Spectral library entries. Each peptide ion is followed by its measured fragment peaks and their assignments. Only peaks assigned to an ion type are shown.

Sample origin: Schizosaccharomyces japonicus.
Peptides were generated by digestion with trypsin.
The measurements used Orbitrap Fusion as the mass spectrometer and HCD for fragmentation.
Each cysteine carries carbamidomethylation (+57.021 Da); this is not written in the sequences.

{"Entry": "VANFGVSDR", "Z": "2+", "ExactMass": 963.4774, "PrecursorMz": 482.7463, "data": [[143.1175, 13.6, "a2"], [171.1125, 19.5, "b2"], [175.1175, 9.8, "y1"], [285.1551, 19.0, "b3"], [377.1771, 18.7, "y3"], [476.2462, 16.2, "y4"], [533.2682, 100.0, "y5"], [680.3362, 53.9, "y6"], [777.3538, 20.6, "y7-NH3"], [794.3795, 82.3, "y7"], [848.3882, 17.8, "y8-NH3"], [865.4139, 40.6, "y8"]]}
Probability correct: 99%